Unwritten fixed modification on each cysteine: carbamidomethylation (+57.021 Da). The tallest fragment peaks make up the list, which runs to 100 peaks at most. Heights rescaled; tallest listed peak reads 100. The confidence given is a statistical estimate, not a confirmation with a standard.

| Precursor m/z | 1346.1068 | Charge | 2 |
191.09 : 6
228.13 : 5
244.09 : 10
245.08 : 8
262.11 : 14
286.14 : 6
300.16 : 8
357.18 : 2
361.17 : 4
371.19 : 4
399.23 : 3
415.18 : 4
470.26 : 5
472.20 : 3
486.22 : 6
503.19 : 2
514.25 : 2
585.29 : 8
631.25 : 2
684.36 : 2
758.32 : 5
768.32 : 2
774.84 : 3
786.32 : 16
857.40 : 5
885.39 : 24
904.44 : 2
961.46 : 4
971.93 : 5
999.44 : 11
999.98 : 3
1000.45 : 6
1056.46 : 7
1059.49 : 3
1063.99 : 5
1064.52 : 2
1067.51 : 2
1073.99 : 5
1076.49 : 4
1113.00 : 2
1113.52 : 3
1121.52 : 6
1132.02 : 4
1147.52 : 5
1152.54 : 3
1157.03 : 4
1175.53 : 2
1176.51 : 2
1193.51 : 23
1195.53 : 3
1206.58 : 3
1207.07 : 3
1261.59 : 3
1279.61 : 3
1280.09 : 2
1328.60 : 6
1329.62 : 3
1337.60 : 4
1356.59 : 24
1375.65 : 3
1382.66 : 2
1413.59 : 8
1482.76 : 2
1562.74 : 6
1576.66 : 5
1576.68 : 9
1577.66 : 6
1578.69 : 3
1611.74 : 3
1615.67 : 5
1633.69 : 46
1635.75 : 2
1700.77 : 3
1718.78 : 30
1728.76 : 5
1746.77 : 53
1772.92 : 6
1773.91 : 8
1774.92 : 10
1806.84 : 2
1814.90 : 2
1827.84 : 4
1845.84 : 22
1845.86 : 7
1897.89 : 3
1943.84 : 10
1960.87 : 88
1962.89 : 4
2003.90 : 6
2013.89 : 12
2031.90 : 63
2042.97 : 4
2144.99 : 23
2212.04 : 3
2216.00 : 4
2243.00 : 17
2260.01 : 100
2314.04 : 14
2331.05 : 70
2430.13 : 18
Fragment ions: 262.11: y(2); 361.17: y(3); 1806.84: y(17); 2042.97: y(19); 786.32: b(7); 885.39: b(8); 999.44: b(9); 1056.46: b(10); 1193.51: b(11); 1356.59: b(12); 1413.59: b(13); 1576.66: b(14); 1633.69: b(15); 1746.77: b(16); 1845.84: b(17); 1960.87: b(18); 2031.90: b(19); 2144.99: b(20); 2260.01: b(21); 2331.05: b(22); 2430.13: b(23); 1279.61: b(24)²⁺; 244.09: y(2)-H2O; 245.08: y(2)-NH3; 415.18: y(4)-NH3; 1261.59: y(12)-NH3; 503.19: b(5)-H2O; 631.25: b(6)-H2O; 1615.67: b(15)-H2O; 1728.76: b(16)-H2O; 1827.84: b(17)-H2O; 1943.84: b(18)-NH3; 971.93: b(18)-H2O²⁺; 2013.89: b(19)-H2O; 1063.99: b(20)-H2O²⁺; 2243.00: b(21)-NH3; 1121.52: b(21)-H2O²⁺; 2314.04: b(22)-NH3; 1157.03: b(22)-H2O²⁺; 1207.07: b(23)-NH3²⁺; 857.40: a(8); 1718.78: a(16); 2003.90: a(19); 1337.60: prec-NH3²⁺; 228.13: internal-VQ; 286.14: internal-VDA; 300.16: internal-DAL; 371.19: internal-ALDA; 399.23: internal-IVDA; 1577.66: b(14) M+1
Sequence: TCTGTQHVNGHYGYGIVDALDAVQD
ID confidence: 99%
Modifications: only the fixed ones; Formula: C114H171N33O41S; Calculated mass: 2690.2031 Da; Cleavages seen: 19 of 24; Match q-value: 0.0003; Protein's organism: Streptomyces rimosus; Precursor neutral mass: 2690.199 Da; Residues whose order the peaks leave open: T1-Q6

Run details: Sample organism: Streptomyces rimosus subsp. rimosus. Recorded for this sample: material: cells. The enzyme used for digestion was trypsin. Note that the instrument was Q Exactive HF. Multiply charged fragments may be listed at their singly charged m/z, since the data were charge-deconvoluted.